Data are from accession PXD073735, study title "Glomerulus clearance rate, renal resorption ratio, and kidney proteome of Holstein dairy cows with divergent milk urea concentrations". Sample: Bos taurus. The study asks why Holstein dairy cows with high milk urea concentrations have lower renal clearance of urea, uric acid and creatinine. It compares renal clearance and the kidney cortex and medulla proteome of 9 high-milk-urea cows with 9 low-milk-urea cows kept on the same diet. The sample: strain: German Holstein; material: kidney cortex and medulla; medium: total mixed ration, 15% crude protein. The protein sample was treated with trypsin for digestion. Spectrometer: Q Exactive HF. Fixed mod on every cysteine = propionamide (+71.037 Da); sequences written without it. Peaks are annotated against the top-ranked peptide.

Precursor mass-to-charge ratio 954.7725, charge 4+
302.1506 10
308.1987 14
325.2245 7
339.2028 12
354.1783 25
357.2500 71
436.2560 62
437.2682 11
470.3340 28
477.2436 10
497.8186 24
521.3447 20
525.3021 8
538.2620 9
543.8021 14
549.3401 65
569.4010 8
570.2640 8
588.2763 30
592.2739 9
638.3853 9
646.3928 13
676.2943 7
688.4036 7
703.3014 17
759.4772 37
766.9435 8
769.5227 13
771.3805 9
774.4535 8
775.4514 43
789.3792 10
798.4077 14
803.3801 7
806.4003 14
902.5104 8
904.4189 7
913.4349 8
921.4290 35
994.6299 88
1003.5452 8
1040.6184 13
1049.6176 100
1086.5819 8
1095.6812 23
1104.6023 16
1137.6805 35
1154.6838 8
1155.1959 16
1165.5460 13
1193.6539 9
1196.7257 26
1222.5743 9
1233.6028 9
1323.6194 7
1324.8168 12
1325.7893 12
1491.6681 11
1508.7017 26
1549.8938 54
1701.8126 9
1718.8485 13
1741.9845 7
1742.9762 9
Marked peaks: 357.2500 (y3 +PLK), 470.3340 (y4 +L), 569.4010 (y5 +V), 769.5227 (y7 +SI), 994.6299 (y9 +PQ), 497.8186 (y9++), 1095.6812 (y10 +T), 1196.7257 (y11 +T), 1549.8938 (y14 +PQQ), 775.4514 (y14++), 1049.6176 (y19++), 1154.6838 (y21++ +PL), 806.4003 (b8), 921.4290 (b9 +D), 1165.5460 (b11 +PF), 1222.5743 (b12 +G), 1323.6194 (b13 +T), 1508.7017 (b15 +GQ), 1718.8485 (b17 +PL), 766.9435 (y14-NH3++), 1040.6184 (y19-H2O++), 676.2943 (b7-NH3), 789.3792 (b8-NH3), 1491.6681 (b15-NH3), 1701.8126 (b17-NH3), 302.1506 (internal PFG), 308.1987 (internal PLP), 339.2028 (internal QPL), 354.1783 (internal PQQ), 436.2560 (internal QPLP), 525.3021 (internal PQSIV), 549.3401 (internal PPLQI), 588.2763 (internal PFGTGQ), 638.3853 (internal PQSIVL), 646.3928 (internal PLPPLQ)
Peptide matches: {"LSSSFGNLDPFGTGQPLPPLQIPQQTTPQSIVLPLK": 0.90}
Modified residues: none
Precursor error: +2.6 ppm
Explained intensity: 72%
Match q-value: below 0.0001
Protein: Protein transport protein Sec31A (SEC31A, A0AAA9SZZ0)
Precursor neutral mass: 3815.061 Da